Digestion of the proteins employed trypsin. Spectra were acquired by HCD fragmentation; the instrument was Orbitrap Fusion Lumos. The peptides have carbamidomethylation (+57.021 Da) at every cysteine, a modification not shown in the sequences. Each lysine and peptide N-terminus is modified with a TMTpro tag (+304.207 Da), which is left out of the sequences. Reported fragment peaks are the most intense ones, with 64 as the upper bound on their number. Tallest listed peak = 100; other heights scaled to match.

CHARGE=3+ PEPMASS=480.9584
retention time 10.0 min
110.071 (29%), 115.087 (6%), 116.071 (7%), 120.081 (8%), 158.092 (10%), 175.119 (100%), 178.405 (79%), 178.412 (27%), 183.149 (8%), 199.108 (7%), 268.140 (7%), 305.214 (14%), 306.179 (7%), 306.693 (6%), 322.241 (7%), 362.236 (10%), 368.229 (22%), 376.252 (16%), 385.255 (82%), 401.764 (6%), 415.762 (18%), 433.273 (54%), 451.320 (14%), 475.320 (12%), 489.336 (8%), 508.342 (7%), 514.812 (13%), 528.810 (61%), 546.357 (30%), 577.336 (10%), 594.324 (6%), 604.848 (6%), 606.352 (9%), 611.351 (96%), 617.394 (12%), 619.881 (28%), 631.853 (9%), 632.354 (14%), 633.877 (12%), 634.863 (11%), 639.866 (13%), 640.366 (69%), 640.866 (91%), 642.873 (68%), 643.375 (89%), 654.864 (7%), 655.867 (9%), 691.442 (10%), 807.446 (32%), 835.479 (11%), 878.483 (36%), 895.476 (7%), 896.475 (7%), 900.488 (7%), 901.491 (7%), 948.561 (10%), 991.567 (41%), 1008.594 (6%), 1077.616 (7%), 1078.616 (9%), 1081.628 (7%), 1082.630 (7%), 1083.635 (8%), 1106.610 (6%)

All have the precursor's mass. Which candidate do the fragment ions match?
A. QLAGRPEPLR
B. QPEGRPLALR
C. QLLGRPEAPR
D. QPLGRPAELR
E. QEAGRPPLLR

Pick A, QLAGRPEPLR.

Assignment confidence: 99%
Matched peaks: 175.12 [y1], 611.35 [y5], 385.26 [y3], 528.81 [b7(2+)], 433.27 [b1], 991.57 [y9-NH3], 878.48 [y8-NH3], 807.45 [y7-NH3], 546.36 [b2], 368.23 [y3-NH3], 415.76 [b5(2+)], 305.21 [tag ion], 633.88 [b9(2+)], 617.39 [b3], 577.34 [b8(2+)], 158.09 [y1-NH3], 306.18 [y5(2+)], 594.32 [y5-NH3], 1008.59 [y9]